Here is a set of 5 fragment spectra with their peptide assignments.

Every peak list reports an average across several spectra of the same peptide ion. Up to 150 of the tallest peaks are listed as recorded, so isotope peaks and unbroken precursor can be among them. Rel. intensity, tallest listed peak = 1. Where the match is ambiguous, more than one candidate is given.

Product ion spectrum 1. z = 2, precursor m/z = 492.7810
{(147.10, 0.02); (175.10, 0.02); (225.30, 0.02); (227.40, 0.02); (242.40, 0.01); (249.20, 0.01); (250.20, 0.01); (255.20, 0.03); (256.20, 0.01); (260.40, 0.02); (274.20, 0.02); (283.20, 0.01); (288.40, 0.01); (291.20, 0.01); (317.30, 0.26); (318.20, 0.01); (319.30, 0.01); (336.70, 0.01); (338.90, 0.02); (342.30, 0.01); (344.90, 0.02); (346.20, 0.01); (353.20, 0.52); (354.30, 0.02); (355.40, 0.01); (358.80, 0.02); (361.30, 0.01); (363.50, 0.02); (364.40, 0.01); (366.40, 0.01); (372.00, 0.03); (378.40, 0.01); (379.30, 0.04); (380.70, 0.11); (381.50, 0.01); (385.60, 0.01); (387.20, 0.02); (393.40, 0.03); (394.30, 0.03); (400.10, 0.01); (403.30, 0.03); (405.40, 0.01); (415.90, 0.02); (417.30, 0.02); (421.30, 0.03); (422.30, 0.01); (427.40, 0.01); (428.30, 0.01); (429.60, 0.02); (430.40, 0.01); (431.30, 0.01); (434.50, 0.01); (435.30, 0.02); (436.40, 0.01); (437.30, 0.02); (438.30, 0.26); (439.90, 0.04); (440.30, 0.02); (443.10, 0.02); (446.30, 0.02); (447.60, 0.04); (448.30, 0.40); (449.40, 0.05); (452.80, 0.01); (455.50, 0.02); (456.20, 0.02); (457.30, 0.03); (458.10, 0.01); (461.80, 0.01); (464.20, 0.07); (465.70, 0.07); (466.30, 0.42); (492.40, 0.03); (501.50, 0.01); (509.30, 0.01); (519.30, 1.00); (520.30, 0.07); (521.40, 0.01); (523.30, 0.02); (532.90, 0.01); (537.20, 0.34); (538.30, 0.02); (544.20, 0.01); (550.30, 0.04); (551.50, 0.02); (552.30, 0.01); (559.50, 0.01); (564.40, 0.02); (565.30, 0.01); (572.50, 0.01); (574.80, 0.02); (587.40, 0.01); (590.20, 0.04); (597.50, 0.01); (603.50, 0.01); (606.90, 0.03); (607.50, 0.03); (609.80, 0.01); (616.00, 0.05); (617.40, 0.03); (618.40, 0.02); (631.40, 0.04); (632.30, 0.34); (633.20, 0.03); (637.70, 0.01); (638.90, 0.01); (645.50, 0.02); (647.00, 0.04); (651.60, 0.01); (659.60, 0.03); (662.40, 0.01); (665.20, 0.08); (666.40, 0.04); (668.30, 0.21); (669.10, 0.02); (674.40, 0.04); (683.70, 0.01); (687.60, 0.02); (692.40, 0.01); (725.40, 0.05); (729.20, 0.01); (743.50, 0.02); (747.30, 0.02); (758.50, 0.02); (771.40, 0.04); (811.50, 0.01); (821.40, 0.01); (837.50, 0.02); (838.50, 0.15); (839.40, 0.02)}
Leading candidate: Q[-17.0265]LQIAMGLK
Confidence: confident
Matched intensity: 64%; Protein: Glycogen synthase (glgA, P0A6U8); Position in protein: 279-287; Residues the ladder does not order: none
Peak assignments: {"519.30": "y5", "353.20": "b3", "466.30": "b4", "448.30": "y4", "537.20": "b5", "632.30": "y6", "317.30": "y3", "438.30": "a4", "668.30": "b6", "838.50": "b8", "380.70": "y7 2+", "725.40": "b7", "633.20": "y6 iso1", "354.30": "b3 iso1", "437.30": "y8 2+", "839.40": "b8 iso1", "538.30": "b5 iso1"}

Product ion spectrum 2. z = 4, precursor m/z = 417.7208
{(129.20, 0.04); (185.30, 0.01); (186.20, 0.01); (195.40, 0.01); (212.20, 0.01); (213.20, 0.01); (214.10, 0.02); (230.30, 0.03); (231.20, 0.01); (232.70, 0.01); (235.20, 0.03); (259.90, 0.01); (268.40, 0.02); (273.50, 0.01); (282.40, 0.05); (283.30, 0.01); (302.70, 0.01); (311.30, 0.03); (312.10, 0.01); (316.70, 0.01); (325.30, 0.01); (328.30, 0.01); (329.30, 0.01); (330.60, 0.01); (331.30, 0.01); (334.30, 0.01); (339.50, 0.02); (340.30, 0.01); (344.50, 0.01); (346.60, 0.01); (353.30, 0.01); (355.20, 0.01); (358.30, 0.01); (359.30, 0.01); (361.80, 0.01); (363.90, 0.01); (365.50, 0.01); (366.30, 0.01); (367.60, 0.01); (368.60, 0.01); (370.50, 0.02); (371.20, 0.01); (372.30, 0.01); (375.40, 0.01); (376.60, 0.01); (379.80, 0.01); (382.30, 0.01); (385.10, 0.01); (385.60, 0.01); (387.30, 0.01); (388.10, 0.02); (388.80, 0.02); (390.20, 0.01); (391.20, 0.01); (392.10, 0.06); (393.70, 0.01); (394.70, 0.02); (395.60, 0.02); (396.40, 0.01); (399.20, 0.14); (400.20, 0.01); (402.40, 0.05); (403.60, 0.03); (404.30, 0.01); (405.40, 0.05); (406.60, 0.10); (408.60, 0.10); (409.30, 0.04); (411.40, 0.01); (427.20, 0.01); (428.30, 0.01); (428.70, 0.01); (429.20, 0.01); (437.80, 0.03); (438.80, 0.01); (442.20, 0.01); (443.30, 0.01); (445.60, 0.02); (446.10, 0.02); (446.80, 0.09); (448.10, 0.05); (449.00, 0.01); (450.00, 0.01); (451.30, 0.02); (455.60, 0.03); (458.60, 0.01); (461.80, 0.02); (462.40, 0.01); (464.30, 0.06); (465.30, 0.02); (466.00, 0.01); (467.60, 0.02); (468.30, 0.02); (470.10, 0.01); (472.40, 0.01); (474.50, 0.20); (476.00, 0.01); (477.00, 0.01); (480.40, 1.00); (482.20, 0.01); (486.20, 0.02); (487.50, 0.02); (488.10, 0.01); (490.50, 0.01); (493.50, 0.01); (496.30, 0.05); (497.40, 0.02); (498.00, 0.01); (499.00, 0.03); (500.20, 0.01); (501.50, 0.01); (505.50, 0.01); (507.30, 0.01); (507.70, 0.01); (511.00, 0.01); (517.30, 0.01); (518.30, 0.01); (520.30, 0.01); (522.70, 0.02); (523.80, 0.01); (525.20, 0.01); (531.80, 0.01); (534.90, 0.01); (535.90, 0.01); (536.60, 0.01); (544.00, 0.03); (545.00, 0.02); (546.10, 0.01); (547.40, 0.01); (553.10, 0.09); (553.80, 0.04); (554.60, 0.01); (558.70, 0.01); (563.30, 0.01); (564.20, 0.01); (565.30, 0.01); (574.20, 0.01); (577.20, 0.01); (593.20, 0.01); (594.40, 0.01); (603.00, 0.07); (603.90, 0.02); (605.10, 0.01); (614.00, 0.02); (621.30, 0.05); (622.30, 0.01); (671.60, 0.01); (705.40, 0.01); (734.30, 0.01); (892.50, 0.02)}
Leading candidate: TKPHVNVGTIGHVDHG
Confidence: confident
Matched intensity: 41%; Residues the ladder does not order: T1-K2, P3-H4, V5-N6, G8-G16
Peak assignments: {"480.40": "y14 3+", "474.50": "y14-H2O 3+", "446.80": "y9 2+", "553.10": "b11 2+ or y11 2+", "603.00": "y12 2+", "464.30": "b4", "496.30": "y10 2+", "230.30": "b2", "465.30": "b4 iso1"}

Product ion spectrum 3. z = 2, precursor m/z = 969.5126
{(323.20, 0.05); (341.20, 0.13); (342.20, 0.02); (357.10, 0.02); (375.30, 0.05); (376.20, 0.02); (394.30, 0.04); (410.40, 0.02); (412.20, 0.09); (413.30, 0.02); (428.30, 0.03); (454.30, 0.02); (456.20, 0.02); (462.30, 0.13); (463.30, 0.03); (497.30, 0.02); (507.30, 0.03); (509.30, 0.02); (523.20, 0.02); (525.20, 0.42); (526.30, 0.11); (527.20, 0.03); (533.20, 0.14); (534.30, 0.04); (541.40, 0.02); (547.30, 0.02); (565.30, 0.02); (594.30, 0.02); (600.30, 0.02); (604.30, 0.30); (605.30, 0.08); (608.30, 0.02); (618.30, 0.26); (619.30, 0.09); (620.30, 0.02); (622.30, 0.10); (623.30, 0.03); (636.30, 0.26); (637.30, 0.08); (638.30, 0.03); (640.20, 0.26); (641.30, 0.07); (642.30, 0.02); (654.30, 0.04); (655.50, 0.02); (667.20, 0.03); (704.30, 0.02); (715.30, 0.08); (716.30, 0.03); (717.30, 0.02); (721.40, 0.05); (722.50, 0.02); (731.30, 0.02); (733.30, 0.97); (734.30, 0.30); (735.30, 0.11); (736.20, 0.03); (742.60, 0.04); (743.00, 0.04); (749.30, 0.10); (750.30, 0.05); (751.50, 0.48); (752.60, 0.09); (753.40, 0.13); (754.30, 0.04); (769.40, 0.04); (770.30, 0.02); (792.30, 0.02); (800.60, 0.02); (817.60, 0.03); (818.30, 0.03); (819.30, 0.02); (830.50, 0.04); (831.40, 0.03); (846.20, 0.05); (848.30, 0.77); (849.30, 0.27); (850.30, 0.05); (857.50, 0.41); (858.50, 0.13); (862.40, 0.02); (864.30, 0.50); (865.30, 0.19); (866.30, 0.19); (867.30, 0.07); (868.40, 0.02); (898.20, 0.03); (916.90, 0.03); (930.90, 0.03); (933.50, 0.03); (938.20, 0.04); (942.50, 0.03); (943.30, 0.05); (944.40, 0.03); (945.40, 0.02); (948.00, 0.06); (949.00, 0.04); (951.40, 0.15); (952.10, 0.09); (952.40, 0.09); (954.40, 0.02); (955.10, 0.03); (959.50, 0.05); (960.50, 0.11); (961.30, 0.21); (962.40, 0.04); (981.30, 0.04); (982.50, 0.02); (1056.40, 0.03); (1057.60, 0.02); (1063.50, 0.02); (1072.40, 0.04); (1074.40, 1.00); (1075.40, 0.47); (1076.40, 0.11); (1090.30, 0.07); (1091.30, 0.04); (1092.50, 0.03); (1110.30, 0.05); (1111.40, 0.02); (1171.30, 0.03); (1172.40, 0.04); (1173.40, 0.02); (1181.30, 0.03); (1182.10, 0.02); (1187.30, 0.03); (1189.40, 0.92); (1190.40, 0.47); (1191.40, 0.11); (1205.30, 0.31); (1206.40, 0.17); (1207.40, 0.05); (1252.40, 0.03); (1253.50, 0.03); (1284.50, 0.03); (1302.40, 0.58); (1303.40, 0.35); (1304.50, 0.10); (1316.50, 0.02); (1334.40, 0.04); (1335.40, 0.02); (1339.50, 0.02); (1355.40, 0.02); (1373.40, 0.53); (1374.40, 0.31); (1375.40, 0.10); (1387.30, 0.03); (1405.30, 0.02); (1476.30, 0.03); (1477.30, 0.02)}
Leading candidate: Q[-17.0265]LPDKAIDLIDEAASSIR
Confidence: confident
Matched intensity: 69%; Protein: Chaperone protein ClpB (clpB, P63284); Position in protein: 385-402; Residues the ladder does not order: Q1-L2, P3-D4, S15-R18
Peak assignments: {"1074.40": "y10", "733.30": "y7", "1189.40": "y11", "848.30": "y8", "1302.40": "y12", "1373.40": "y13", "864.30": "b8", "751.50": "y14 2+", "1190.40": "y11 iso1", "1075.40": "y10 iso1", "857.50": "y16 2+", "1303.40": "y12 iso1", "1374.40": "y13 iso1", "1205.30": "b11", "734.30": "y7 iso1", "604.30": "y6", "849.30": "y8 iso1", "636.30": "b6", "618.30": "b6-H2O", "961.30": "y9", "865.30": "b8 iso1", "1206.40": "b11 iso1", "533.20": "y5", "462.30": "y4", "960.50": "parent-H2O 2+", "749.30": "b7", "619.30": "b6-H2O iso1", "605.30": "y6 iso1", "637.30": "b6 iso1", "715.30": "y7-H2O", "750.30": "b7 iso1", "943.30": "y9-H2O", "846.20": "b8-H2O", "1072.40": "b10-H2O", "962.40": "y9 iso1", "534.30": "y5 iso1", "1172.40": "y11-NH3", "1334.40": "b12", "1056.40": "y10-H2O", "463.30": "y4 iso1", "1284.50": "y12-H2O", "357.10": "y3-H2O", "1335.40": "b12 iso1", "731.30": "b7-H2O", "1057.60": "y10-H2O iso1", "1173.40": "y11-NH3 iso1"}

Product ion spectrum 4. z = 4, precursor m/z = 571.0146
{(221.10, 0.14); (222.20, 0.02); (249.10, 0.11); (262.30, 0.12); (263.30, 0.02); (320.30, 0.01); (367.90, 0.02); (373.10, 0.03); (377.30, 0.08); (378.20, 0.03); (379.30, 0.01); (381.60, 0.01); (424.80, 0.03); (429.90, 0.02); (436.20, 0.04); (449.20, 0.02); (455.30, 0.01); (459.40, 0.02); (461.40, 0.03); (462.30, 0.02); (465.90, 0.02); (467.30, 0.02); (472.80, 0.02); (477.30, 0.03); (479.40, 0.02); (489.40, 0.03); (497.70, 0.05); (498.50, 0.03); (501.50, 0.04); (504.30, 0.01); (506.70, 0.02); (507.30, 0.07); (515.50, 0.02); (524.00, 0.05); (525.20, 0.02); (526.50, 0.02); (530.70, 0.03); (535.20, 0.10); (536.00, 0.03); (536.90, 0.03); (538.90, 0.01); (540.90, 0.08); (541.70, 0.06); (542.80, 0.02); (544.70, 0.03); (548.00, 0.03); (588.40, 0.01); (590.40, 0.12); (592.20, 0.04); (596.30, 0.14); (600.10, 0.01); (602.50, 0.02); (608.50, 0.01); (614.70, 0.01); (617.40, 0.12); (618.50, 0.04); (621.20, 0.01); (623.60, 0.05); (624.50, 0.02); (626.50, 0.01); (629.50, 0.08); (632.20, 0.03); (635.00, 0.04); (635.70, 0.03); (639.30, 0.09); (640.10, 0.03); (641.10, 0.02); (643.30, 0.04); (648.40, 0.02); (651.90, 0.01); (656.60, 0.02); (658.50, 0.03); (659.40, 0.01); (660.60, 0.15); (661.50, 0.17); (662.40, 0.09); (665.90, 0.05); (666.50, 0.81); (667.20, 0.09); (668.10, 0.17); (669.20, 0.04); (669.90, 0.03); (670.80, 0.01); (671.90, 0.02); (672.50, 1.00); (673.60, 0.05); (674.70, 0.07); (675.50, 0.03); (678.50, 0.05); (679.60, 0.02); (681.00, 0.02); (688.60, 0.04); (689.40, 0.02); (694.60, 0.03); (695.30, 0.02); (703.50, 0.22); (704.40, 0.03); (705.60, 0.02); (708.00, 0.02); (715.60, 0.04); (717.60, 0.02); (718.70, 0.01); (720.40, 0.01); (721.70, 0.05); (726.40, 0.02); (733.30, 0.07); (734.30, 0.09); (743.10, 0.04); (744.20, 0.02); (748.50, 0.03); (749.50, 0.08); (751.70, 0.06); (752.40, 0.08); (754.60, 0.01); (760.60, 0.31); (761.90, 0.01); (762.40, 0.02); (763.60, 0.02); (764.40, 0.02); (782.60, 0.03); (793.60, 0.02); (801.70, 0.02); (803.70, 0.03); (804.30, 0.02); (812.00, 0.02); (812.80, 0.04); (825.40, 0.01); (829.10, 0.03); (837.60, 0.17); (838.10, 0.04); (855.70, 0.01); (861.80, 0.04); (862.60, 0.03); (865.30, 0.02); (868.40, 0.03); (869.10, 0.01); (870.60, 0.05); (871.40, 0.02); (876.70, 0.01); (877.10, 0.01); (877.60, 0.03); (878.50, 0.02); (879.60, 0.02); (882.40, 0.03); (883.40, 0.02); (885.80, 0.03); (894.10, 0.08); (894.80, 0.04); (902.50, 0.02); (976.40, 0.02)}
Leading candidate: TFEVLATNGDTHLGGEDFDSR
Confidence: confident
Matched intensity: 36%; Protein: Chaperone protein DnaK (dnaK, P0A6Y8); Position in protein: 215-235; Residues the ladder does not order: T1-F2, E3-V4, G9-D10, T11-L13, G14-E16, D17-F18, S20-R21
Peak assignments: {"672.50": "y19-H2O 3+", "760.60": "y14 2+", "703.50": "y13 2+", "661.50": "b6", "837.60": "y16-H2O 2+", "221.10": "a2", "262.30": "y2", "590.40": "b5", "617.40": "y11 2+", "249.10": "b2", "662.40": "b6 iso1", "639.30": "y5", "894.10": "y17-H2O 2+", "377.30": "y3", "477.30": "b4", "882.40": "y8", "762.40": "b7", "883.40": "y8 iso1"}

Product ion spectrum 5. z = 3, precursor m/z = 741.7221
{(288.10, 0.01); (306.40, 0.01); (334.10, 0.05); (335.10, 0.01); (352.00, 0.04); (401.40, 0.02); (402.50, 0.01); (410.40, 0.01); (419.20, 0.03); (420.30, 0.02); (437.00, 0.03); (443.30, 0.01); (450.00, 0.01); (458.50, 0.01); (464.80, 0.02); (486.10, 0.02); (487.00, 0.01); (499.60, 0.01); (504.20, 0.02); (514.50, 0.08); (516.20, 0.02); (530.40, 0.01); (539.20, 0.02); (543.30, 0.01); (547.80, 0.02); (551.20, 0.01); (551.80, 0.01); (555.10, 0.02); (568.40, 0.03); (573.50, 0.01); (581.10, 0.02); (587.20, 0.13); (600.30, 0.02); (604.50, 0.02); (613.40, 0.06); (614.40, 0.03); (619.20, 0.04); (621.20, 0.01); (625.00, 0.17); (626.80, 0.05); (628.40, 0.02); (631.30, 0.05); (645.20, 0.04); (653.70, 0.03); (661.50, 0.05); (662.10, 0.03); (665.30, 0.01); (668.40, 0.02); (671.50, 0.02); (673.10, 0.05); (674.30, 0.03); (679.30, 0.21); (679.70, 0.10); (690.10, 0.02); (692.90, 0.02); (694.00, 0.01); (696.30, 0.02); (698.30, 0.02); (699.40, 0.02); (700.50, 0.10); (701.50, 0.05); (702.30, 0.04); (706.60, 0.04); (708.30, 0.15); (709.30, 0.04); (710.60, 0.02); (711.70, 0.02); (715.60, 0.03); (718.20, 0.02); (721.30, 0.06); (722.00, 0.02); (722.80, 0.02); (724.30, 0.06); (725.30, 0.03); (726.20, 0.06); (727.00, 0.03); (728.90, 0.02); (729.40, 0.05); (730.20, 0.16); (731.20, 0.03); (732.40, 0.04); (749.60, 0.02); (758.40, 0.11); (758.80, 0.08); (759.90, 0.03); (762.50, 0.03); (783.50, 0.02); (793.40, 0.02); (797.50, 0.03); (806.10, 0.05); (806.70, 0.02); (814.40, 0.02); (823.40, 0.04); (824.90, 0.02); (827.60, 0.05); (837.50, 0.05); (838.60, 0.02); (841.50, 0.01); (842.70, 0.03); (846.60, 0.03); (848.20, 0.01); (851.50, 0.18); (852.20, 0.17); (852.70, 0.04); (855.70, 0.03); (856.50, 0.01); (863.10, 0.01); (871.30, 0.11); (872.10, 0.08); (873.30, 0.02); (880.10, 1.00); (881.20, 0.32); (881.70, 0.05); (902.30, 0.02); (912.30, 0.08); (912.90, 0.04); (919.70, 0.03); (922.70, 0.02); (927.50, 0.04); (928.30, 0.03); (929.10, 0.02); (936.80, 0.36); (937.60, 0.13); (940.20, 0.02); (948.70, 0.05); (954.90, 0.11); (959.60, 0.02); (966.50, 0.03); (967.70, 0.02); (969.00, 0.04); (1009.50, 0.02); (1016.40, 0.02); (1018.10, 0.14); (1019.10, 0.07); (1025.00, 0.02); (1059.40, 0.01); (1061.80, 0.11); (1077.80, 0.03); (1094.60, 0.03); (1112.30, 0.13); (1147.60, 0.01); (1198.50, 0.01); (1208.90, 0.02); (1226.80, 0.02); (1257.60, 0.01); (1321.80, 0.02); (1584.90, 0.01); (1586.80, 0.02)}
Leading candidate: TSYIGGEGHNLQEHSVILIR
Confidence: confident
Matched intensity: 49%; Protein: Small ribosomal subunit protein uS12 (rpsL, P0A7S3); Position in protein: 64-83; Residues the ladder does not order: G6-E7
Peak assignments: {"880.10": "y16 2+", "936.80": "y17 2+", "679.30": "y18 3+", "851.50": "y15 2+", "625.00": "y17 3+", "730.20": "y12 2+", "708.30": "b7", "1018.10": "y18 2+", "587.20": "y16 3+", "758.40": "y13 2+", "871.30": "y16-H2O 2+ or y16-NH3 2+", "1061.80": "y19 2+", "700.50": "y6", "912.30": "b17 2+", "514.50": "y4", "613.40": "y5", "837.50": "y7", "701.50": "y6 iso1", "806.10": "b15 2+", "334.10": "b3-H2O", "661.50": "y11 2+", "709.30": "b7 iso1", "966.50": "y8", "762.50": "b14 2+", "614.40": "y5 iso1", "1094.60": "y9", "838.60": "y7 iso1", "1025.00": "b19 2+", "1321.80": "y11", "604.50": "y10 2+", "902.30": "b9", "1016.40": "b10"}

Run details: The sample analysed here came from Escherichia coli. Fragmentation mode: CID. MS2 resolution: low (0.5 m/z tolerance).